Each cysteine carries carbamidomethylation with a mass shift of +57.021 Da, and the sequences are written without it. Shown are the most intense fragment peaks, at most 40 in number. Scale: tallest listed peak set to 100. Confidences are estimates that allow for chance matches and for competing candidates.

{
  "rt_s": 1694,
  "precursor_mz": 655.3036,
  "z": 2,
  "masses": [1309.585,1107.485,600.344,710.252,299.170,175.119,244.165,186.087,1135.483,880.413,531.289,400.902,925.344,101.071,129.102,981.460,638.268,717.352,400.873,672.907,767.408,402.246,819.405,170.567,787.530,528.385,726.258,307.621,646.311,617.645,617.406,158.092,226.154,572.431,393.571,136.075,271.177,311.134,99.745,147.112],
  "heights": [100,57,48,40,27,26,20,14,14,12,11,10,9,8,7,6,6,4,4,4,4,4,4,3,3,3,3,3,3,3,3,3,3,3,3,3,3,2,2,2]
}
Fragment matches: a11 1107.485, y1 175.119, b11 1135.483, y8 880.413, y5 531.289, Imm-Q 101.071, y9 981.460, y7 717.352, y4 402.246, y6 646.311, y1-17 158.092, Imm-Y 136.075, b3-18 311.134
First choice: EAQTYADEGVAR
Probability: 0.99
Other candidates: none
PTMs: none
Elemental formula: C54H84N16O22
Calculated monoisotopic mass: 1308.5946 Da
Error: -1.5 ppm
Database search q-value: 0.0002
Protein: Putative rab15, 13, 10, 1, 35, 5, and (A0A3Q0KM10)
Residues: 112-123
Order taken from the database: E1-Q3, G9-A11

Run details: Origin (species): Schistosoma mansoni. The sample: material: esophageal fragment of adult worm; time: adult, 45 days after mouse infection. Digestion of the proteins employed trypsin. Measured on Q Exactive HF.